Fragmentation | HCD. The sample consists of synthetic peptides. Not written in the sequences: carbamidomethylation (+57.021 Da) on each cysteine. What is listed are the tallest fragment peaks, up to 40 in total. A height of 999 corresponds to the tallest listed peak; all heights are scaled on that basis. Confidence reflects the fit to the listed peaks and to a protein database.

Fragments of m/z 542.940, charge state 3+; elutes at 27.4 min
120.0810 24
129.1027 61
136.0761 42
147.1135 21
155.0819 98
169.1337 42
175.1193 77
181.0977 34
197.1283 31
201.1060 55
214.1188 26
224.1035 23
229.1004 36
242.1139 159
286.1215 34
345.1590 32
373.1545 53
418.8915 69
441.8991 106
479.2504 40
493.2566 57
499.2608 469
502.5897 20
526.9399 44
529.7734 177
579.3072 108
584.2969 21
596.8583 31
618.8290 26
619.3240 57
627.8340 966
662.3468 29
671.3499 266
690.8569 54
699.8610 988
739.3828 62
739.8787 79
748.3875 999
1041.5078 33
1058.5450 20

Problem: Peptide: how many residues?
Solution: It has 15 residues.

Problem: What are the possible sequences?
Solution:
1. MPGSPVTSGYYGVRR (prob. 99%)

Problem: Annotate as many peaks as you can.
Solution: 136.08 Y immonium, 155.08 PG internal, 169.13 PV-28 internal, 175.12 y1, 197.13 PV internal, 201.11 a2, 224.10 PGS-18 internal, 229.10 b2, 242.11 PGS internal, 286.12 b3, 345.16 a4, 373.15 b4, 479.25 y8(2+), 499.26 y14(3+), 529.77 y9(2+), 579.31 y10(2+), 618.83 y11-18(2+), 619.32 y11-17(2+), 627.83 y11(2+), 662.35 y12-18(2+), 671.35 y12(2+), 690.86 y13-18(2+), 699.86 y13(2+), 739.38 y14-18(2+), 739.88 y14-17(2+), 748.39 y14(2+), 1041.51 y9-17, 1058.55 y9